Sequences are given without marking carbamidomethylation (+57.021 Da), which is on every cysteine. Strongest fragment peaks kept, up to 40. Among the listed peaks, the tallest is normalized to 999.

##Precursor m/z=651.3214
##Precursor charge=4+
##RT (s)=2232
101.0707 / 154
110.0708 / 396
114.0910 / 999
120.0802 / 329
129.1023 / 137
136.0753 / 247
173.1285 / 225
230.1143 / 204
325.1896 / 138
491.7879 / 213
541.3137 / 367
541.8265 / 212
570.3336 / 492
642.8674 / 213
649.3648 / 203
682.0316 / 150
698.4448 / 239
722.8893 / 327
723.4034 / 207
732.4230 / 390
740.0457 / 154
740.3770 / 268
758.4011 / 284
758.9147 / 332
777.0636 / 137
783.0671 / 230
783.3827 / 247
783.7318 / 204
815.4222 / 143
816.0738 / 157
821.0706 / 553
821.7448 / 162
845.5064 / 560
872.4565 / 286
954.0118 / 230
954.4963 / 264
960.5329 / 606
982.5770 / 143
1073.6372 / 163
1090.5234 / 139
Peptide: (ac)-VNESSHYDLAFTDVHFKPGQIR
Confidence: confident, 99%
Theoretical neutral mass: 2601.2612 Da; Bond coverage: 14 of 21; Species: Homo sapiens; Stretches of unproven order: D8-L9, T12-D13, P18-R22
Peak assignments: 101.0707 [imm Q] | 110.0708 [imm H] | 114.0910 [a1] | 120.0802 [imm F] | 136.0753 [imm Y] | 491.7879 [y8²⁺] | 541.3137 [y9²⁺] | 570.3336 [y5] | 649.3648 [y11²⁺] | 682.0316 [y17³⁺] | 698.4448 [y6] | 722.8893 [y12²⁺] | 740.0457 [y19³⁺] | 740.3770 [y19³⁺ iso1] | 758.4011 [y13²⁺] | 783.0671 [y20³⁺] | 821.0706 [y21³⁺] | 845.5064 [y7] | 872.4565 [y15²⁺] | 954.0118 [y16²⁺] | 982.5770 [y8]

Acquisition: Organism(s): Homo sapiens. Digestion of the proteins employed trypsin. Precursors were fragmented using HCD.